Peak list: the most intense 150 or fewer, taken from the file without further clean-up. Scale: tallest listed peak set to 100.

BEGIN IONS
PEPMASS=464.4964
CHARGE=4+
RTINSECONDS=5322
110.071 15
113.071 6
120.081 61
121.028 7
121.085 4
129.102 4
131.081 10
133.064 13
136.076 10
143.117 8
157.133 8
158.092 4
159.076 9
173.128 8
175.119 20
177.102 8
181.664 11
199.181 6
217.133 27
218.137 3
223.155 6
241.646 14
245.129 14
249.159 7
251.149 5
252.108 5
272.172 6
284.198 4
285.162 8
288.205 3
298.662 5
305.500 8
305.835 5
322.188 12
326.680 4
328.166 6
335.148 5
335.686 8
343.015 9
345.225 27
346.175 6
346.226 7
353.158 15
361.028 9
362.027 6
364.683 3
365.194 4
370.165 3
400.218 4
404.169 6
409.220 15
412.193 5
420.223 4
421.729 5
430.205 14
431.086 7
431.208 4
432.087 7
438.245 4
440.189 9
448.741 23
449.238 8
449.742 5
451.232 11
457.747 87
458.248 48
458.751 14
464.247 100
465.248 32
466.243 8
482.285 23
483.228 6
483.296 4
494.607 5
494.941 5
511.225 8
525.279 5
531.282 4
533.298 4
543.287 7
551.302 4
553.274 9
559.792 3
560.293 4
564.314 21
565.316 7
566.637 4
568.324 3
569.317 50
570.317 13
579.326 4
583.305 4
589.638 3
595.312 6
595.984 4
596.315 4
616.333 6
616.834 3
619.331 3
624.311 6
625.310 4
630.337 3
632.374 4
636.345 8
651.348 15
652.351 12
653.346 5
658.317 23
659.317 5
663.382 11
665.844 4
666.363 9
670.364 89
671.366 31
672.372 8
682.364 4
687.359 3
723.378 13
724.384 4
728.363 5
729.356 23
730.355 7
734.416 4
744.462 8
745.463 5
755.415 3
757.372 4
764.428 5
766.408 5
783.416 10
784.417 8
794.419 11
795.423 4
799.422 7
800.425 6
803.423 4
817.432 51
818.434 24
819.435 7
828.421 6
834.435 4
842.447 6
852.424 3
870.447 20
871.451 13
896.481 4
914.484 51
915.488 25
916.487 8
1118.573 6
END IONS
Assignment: ASTNHILGFPFTSHGLR [99%]
From protein: Serine/threonine-protein kinase PknG (pknG, P9WI73); Protein positions: 698-714; Precursor neutral mass: 1853.956 Da; Stretches of unproven order: T3-N4
Marked peaks: y1 (175.12); y2 (288.21); y3 (345.23); y4 (482.29); y4(2+) (241.65); y5 (569.32); y5(2+) (285.16); y6 (670.36); y6(2+) (335.69); y7 (817.43); y7(2+) (409.22); y8 (914.48); y8(2+) (457.75); y8(3+) (305.50); y9(2+) (531.28); y10 (1118.57); y10(2+) (559.79); y11(2+) (616.33); y13(3+) (494.61); y16(3+) (595.31); b2 (159.08); b5 (511.23); b6 (624.31); b8 (794.42); y1-17 (158.09); y5-18 (551.30); y6-18(2+) (326.68); y7-18 (799.42); y7-18(2+) (400.22); y8-18 (896.48); y8-18(2+) (448.74); a2 (131.08); a5 (483.23); a6 (596.32); FP-28 internal (217.13); HI-28 internal (223.16); FP internal (245.13); HI internal (251.15); NH internal (252.11); ILG internal (284.20); PFT-18 internal (328.17); TNH-18 internal (335.15); PFT internal (346.18); TNH internal (353.16); NHI internal (365.19); STNH internal (440.19); TNHI internal (466.24); imm(H) (110.07); imm(F) (120.08); imm(F)+i (121.09); FP-28 internal+i (218.14); y8(3+)+i (305.84); y3+i (346.23); y8(2+)+i (458.25); y8(2+)+2i (458.75); y13(3+)+i (494.94); y10(2+)+i (560.29); y5+i (570.32); y11(2+)+i (616.83); b6+i (625.31); y6+i (671.37); y6+2i (672.37); b8+i (795.42); y7-18+i (800.43); y7+i (818.43); y7+2i (819.44); y8+i (915.49); y8+2i (916.49)
Likely interfering peptide: RGTDIDAVLEFR, 3+, precursor 464.58. Ions: y2 (322.19); b4 (430.21); y3 (451.23); b5 (543.29); y4 (564.31); b6 (658.32); y5 (663.38); b7 (729.36); y6 (734.42); b8 (828.42)

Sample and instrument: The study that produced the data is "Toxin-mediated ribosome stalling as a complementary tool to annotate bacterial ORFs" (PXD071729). The biological material was derived from Mycobacterium tuberculosis H37Rv. The proteins were cleaved with trypsin. Spectra were acquired on Orbitrap Eclipse.